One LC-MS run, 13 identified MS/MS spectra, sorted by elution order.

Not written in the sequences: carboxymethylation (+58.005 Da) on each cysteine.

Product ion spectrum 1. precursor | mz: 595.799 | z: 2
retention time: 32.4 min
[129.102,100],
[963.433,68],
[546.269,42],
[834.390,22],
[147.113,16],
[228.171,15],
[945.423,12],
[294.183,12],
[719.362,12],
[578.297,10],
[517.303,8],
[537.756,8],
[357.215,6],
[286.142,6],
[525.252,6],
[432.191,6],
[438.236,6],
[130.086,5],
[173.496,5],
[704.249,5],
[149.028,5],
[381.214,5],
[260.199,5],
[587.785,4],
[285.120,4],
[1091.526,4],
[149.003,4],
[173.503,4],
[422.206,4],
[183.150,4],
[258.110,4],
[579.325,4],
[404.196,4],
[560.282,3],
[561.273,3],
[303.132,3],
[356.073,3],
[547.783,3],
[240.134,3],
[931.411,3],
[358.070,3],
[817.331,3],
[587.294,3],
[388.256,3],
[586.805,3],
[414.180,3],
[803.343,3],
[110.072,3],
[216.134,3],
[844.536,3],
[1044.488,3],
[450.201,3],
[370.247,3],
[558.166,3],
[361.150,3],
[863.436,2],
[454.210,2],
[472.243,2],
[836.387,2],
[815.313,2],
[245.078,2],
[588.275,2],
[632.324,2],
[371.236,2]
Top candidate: VKEDSDEQIK (high, 99%)
Marked peaks: 129.102 y_1-H2O; 130.086 y_1-NH3; 147.113 y_1; 228.171 b_2; 245.078 internal-ED; 258.110 internal-EQ; 260.199 y_2; 357.215 b_3; 370.247 y_3-H2O; 371.236 y_3-NH3; 388.256 y_3; 472.243 b_4; 517.303 y_4; 537.756 y_9-NH3²⁺; 546.269 y_9²⁺; 586.805 parent-H2O²⁺; 587.294 parent-NH3²⁺; 632.324 y_5; 719.362 y_6; 803.343 b_7; 834.390 y_7; 931.411 b_8; 945.423 y_8-H2O; 963.433 y_8; 1044.488 b_9; 1091.526 y_9

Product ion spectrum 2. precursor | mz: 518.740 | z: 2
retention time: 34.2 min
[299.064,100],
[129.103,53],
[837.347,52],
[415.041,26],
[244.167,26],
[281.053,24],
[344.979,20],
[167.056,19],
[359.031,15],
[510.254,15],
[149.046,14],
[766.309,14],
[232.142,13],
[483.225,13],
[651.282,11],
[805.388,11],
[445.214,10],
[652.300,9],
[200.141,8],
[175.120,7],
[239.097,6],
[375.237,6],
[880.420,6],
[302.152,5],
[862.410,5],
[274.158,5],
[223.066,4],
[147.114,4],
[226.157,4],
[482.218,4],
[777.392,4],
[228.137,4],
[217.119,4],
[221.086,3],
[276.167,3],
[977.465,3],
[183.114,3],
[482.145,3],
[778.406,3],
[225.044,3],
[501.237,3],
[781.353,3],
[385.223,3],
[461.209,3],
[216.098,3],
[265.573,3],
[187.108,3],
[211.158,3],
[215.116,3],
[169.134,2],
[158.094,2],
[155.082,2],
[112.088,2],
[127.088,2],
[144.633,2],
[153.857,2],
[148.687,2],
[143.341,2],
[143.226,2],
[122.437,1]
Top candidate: AKADCDISR (high, 99%)
Marked peaks: 112.088 imm. R-NH3; 158.094 y_1-NH3; 175.120 y_1; 183.114 b_2-NH3; 200.141 b_2; 375.237 y_3; 483.225 y_8²⁺; 651.282 y_5; 766.309 y_6; 837.347 y_7
Probable co-eluting peptide: RVEYGAEGR/2 at m/z 518.76, with 232.142 y_2; 385.223 b_3; 781.353 y_7; 805.388 b_7; 862.410 b_8; 880.420 y_8

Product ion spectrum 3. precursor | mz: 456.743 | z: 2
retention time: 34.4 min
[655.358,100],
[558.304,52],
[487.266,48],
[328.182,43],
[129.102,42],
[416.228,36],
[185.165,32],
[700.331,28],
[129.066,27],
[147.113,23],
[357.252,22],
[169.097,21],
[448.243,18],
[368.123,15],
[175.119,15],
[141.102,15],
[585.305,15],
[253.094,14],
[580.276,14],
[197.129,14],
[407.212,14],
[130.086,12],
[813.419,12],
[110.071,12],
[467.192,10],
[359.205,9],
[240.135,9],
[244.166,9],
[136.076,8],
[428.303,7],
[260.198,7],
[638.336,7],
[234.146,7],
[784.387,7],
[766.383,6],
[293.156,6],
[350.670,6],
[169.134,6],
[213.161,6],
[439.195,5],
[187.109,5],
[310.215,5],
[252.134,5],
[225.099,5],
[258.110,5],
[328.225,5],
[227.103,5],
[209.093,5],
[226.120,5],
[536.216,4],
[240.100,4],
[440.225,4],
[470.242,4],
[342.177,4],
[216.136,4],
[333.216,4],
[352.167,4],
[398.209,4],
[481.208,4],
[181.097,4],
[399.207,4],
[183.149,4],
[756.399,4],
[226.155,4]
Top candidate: VLDHDVSK (high, 99%)
Marked peaks: 110.071 imm. H; 129.102 y_1-H2O; 130.086 y_1-NH3; 147.113 y_1; 185.165 a_2; 213.161 b_2; 216.136 y_2-H2O; 234.146 y_2; 293.156 y_5²⁺; 328.182 b_3; 333.216 y_3; 350.670 y_6²⁺; 352.167 internal-HDV; 368.123 internal-DHD; 398.209 y_7-H2O²⁺; 407.212 y_7²⁺; 439.195 internal-HDVS; 448.243 y_4; 467.192 internal-DHDV; 481.208 internal-LDHD; 580.276 b_5; 585.305 y_5; 700.331 y_6; 766.383 b_7; 813.419 y_7
Probable co-eluting peptide: GAEPAAGPSR/2 at m/z 456.73, with 129.066 b_2; 175.119 y_1; 258.110 b_3; 359.205 y_3; 416.228 y_4; 487.266 y_5; 558.304 y_6; 655.358 y_7

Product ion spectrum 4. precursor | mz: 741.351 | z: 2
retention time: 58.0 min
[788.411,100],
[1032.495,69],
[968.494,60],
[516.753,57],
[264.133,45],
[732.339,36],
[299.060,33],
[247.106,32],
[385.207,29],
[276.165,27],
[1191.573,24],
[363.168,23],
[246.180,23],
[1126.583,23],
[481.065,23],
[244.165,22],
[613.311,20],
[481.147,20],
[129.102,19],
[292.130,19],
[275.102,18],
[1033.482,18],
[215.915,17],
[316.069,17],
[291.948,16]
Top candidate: QYASPM[+15.9949]PTQTDVK (fairly high, 90%)
Marked peaks: 129.102 y_1-H2O; 246.180 y_2; 264.133 a_2; 275.102 b_2-NH3; 292.130 b_2; 363.168 b_3; 516.753 y_9²⁺; 732.339 parent-H2O²⁺; 788.411 y_7; 1032.495 y_9

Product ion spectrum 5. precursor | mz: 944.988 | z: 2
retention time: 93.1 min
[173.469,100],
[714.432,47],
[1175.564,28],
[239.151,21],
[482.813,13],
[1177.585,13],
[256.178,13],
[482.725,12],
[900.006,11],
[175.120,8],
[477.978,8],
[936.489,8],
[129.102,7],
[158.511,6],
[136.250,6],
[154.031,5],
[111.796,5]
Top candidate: VRPCVVYGGADIGQQIR (fairly high, 90%)
Marked peaks: 175.120 y_1; 239.151 b_2-NH3; 256.178 b_2; 714.432 y_6; 936.489 parent-NH3²⁺; 1175.564 b_11; 1177.585 y_11

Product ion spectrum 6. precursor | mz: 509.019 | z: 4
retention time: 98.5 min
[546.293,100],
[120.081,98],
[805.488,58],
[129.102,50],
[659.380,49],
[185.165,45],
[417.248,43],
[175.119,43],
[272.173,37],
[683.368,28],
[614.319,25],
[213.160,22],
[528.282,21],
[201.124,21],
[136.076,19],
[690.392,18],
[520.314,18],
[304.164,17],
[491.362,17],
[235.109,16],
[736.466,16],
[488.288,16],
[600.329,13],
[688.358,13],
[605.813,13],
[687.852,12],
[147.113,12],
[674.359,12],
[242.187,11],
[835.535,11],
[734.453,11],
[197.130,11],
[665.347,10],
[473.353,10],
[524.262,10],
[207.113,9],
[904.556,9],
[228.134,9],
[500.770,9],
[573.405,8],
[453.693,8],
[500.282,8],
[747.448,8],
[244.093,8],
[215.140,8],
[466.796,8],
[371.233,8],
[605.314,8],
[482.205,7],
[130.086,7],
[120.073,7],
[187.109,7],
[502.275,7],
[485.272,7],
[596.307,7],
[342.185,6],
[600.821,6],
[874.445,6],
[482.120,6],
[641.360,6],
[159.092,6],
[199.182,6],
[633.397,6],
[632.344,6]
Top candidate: LKEENEKLNEFLELER (high, 99%)
Marked peaks: 120.081 imm. F; 175.119 y_1; 228.134 internal-LN; 242.187 b_2; 244.093 internal-EN; 304.164 y_2; 371.233 b_3; 417.248 y_3; 485.272 internal-NEKL; 500.282 b_4; 528.282 y_4-H2O; 546.293 y_4; 596.307 b_5-H2O; 605.314 b_10-H2O²⁺; 605.813 b_10-NH3²⁺; 614.319 b_5; 641.360 y_5-H2O; 659.380 y_5; 687.852 b_11²⁺; 688.358 b_11²⁺ M+1

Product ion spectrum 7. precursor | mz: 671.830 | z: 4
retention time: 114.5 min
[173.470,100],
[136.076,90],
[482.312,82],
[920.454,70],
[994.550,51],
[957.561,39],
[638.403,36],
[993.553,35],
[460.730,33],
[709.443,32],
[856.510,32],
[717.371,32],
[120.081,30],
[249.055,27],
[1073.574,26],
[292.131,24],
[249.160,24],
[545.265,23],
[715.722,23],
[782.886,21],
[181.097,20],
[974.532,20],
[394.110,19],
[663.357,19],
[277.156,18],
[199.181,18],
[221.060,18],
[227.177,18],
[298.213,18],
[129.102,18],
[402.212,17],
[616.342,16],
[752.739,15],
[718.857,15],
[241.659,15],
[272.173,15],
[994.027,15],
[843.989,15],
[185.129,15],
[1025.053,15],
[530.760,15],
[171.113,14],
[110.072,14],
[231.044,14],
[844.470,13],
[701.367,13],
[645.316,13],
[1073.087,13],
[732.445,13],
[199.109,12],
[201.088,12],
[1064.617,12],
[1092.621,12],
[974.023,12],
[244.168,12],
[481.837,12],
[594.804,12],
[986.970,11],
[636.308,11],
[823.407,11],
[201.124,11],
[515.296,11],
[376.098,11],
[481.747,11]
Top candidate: CSYQPTMEGVHTVHVTFAGVPIPR (fairly high, 90%)
Marked peaks: 110.072 imm. H; 120.081 imm. F; 136.076 imm. Y; 221.060 a_2; 231.044 b_2-H2O; 241.659 y_4²⁺; 249.055 b_2; 272.173 y_2; 394.110 b_3-H2O; 482.312 y_4; 638.403 y_6; 709.443 y_7; 715.722 y_20³⁺; 843.989 y_16²⁺; 856.510 y_8; 957.561 y_9; 974.023 y_18²⁺; 974.532 y_18²⁺ M+1; 1073.087 y_20²⁺

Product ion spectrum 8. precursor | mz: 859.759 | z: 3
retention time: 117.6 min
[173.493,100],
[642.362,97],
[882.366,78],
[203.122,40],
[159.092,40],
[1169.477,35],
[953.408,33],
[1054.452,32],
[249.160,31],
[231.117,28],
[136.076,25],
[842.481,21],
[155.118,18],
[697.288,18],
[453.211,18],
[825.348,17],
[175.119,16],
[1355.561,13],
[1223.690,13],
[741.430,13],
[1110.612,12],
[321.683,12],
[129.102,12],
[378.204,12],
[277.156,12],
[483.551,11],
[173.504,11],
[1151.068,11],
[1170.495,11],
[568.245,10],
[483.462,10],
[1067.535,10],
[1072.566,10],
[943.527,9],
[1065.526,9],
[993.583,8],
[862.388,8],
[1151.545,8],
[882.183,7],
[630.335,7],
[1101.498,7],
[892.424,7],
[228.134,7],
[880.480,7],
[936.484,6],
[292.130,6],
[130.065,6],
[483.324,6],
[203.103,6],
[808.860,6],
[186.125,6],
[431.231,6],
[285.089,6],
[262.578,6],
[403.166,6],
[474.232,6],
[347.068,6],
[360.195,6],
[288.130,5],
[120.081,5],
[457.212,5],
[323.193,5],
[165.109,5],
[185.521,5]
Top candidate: LYTAWAYQHELEETTVPEIQR (fairly high, 90%)
Marked peaks: 136.076 imm. Y; 159.092 imm. W; 175.119 y_1; 249.160 a_2; 277.156 b_2; 321.683 y_5²⁺; 360.195 b_3-H2O; 378.204 b_3; 431.231 b_4-H2O; 642.362 y_5; 741.430 y_6; 842.481 y_7; 943.527 y_8; 1072.566 y_9; 1151.068 y_19²⁺

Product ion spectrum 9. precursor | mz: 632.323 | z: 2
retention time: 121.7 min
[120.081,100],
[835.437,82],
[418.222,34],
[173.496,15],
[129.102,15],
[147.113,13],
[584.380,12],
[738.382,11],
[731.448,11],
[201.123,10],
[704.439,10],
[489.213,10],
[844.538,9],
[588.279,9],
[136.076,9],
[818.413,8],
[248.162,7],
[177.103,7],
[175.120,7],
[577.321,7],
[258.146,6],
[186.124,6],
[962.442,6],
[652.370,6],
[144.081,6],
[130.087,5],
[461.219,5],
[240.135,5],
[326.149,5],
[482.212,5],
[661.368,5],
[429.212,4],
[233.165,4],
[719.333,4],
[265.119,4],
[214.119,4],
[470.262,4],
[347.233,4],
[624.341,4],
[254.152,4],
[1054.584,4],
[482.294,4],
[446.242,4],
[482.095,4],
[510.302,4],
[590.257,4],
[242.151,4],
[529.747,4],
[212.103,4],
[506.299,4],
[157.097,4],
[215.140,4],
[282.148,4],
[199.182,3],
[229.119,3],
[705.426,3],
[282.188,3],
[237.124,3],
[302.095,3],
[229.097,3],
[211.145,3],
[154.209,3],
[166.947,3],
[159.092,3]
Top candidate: [-17.0265]-QGLFPNNYVTK (high, 99%)
Marked peaks: 120.081 imm. F; 129.102 y_1-H2O; 130.087 y_1-NH3; 136.076 imm. Y; 147.113 y_1; 201.123 internal-VT; 212.103 internal-PN; 248.162 y_2; 254.152 a_3; 265.119 b_3-NH3; 282.148 b_3; 326.149 internal-PNN; 347.233 y_3; 418.222 y_7²⁺; 429.212 b_4; 489.213 internal-PNNY; 510.302 y_4; 588.279 internal-PNNYV; 624.341 y_5; 738.382 y_6; 818.413 y_7-NH3; 835.437 y_7

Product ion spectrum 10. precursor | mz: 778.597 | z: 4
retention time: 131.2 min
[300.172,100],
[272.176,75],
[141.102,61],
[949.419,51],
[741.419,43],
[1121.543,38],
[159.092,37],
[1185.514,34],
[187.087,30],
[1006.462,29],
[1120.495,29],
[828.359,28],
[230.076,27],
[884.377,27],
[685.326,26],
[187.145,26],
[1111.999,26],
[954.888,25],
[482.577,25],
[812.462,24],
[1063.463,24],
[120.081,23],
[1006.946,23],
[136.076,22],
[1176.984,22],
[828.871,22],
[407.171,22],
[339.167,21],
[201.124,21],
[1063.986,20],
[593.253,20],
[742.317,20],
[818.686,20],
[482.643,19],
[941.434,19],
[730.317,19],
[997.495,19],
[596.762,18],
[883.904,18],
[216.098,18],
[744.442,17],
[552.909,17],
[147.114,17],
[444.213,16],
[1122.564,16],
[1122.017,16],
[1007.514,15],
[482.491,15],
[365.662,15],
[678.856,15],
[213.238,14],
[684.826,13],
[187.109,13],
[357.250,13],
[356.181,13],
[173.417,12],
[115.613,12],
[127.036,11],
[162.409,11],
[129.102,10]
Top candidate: LWLDNTENDLNQGDDHGFSPLHWACR (fairly high, 90%)
Marked peaks: 120.081 imm. F; 159.092 imm. W; 272.176 a_2; 300.172 b_2; 365.662 y_5²⁺; 407.171 y_3; 444.213 internal-LDNT; 593.253 y_4; 684.826 y_11²⁺; 730.317 y_5; 742.317 y_12²⁺; 828.359 y_14²⁺; 949.419 y_16²⁺; 1063.463 y_18²⁺; 1120.495 y_19²⁺

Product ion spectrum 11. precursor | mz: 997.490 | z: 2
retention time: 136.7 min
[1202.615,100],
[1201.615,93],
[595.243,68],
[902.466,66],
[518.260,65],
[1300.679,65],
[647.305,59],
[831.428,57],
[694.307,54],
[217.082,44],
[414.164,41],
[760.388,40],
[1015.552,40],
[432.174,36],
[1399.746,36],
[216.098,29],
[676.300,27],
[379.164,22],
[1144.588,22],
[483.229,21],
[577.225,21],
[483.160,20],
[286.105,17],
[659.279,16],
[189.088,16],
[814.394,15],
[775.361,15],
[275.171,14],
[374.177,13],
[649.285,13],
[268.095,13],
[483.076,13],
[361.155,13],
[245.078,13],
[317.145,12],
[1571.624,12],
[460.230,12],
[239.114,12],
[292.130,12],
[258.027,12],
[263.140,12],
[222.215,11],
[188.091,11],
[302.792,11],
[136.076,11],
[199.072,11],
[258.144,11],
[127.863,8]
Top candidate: DTSQYVVGELAALENEQK (high, 99%)
Marked peaks: 136.076 imm. Y; 189.088 a_2; 199.072 b_2-H2O; 216.098 internal-SQ; 217.082 b_2; 258.144 y_2-NH3; 263.140 internal-YV; 275.171 y_2; 286.105 b_3-H2O; 292.130 internal-QY; 317.145 internal-TSQ; 361.155 internal-SQY-H2O; 379.164 internal-SQY; 414.164 b_4-H2O; 432.174 b_4; 518.260 y_4; 577.225 b_5-H2O; 595.243 b_5; 647.305 y_5; 676.300 b_6-H2O; 694.307 b_6; 760.388 y_6; 775.361 b_7-H2O; 814.394 y_7-NH3; 831.428 y_7; 902.466 y_8; 1015.552 y_9; 1144.588 y_10; 1201.615 y_11; 1202.615 y_11 M+1; 1300.679 y_12; 1399.746 y_13

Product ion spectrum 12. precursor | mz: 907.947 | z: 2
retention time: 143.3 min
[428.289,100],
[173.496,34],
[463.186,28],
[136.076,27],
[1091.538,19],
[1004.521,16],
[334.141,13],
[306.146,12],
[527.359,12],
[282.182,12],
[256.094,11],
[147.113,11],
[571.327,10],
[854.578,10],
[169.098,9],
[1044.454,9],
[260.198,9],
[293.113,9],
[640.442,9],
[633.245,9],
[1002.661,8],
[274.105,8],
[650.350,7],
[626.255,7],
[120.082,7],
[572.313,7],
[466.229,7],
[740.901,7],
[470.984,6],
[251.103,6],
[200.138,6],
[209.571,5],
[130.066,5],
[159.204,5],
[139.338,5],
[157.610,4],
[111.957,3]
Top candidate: GTDYDM[+15.9949]DFTLLVPALK (fairly high, 90%)
Marked peaks: 120.082 imm. F; 136.076 imm. Y; 147.113 y_1; 169.098 internal-PA; 256.094 b_3-H2O; 260.198 y_2; 274.105 b_3; 282.182 internal-PAL; 428.289 y_4; 527.359 y_5; 640.442 y_6; 854.578 y_8

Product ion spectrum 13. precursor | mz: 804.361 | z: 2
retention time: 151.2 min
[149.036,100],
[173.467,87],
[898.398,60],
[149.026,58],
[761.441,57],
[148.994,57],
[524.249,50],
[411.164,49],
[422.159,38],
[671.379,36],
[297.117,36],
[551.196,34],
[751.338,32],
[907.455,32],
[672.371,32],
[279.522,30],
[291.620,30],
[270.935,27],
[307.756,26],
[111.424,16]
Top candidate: [-17.0265]-QGQNLWFLCDSQK (fairly high, 90%)
Marked peaks: 297.117 b_3; 411.164 b_4; 524.249 b_5; 751.338 y_6; 898.398 y_7

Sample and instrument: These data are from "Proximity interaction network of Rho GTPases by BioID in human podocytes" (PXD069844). Sample: Homo sapiens. Sample details: material: immortalized podocytes, streptavidin pulldown; treatment: BioID bait Rac1; genotype: wild type. Enzymatic digestion was performed using trypsin. Acquisition instrument: Orbitrap Fusion.